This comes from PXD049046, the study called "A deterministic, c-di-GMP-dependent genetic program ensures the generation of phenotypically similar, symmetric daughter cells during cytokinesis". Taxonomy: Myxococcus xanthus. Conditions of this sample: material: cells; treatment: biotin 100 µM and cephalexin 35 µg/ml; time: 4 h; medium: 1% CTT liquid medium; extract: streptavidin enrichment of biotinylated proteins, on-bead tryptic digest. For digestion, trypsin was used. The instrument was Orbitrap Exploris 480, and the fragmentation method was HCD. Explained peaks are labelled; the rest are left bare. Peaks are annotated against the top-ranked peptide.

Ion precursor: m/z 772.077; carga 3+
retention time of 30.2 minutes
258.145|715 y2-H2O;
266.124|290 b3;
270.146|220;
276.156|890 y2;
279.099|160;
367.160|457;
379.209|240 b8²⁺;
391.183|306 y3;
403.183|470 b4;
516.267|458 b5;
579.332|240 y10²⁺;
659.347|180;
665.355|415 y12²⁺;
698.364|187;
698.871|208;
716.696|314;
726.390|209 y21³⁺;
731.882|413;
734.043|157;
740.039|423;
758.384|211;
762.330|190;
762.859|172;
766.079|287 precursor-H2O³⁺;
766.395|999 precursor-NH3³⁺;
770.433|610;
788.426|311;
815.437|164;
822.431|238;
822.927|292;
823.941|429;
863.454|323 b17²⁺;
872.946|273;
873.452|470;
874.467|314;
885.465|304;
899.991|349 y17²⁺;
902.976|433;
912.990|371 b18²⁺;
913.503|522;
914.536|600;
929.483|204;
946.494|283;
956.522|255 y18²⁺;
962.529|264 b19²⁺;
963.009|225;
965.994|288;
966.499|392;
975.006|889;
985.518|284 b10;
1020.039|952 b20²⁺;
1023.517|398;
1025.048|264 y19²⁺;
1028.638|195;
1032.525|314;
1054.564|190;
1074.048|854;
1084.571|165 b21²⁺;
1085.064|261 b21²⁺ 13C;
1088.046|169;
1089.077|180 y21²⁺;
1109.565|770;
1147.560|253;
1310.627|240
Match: HGAHLGIALDGDADRLIVVDEK, secure, 99%
Mods: none; Chemical formula: C100H164N30O33; Matched intensity: 40%; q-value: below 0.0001; Protein's organism: Myxococcus xanthus; Neutral mass: 2313.209 Da